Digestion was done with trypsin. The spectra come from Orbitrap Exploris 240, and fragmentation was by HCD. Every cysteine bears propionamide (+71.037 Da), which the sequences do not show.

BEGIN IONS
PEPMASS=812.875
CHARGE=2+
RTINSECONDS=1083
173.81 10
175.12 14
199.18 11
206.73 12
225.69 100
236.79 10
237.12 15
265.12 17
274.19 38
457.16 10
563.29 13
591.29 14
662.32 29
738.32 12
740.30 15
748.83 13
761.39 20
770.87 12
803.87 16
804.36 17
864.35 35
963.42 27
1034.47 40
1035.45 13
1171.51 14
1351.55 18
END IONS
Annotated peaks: y1 +R 175.12 | y2 +V 274.19 | y7 864.35 | y8 +V 963.42 | y9 +A 1034.47 | y10 +H 1171.51 | b5 591.29 | b6 +A 662.32 | b7 +V 761.39 | b12 1351.55 | prec-H2O++ 803.87 | prec-NH3++ 804.36
Leading candidate: [-17.0265]-QLTQHAVEGDCDVR
Match confidence: probable, 90%
Mods: cyclisation to pyroglutamate on the N-terminus
Formula: C66H105N21O25S
Calculated mass: 1623.7311 Da
Share of listed intensity explained: 52%
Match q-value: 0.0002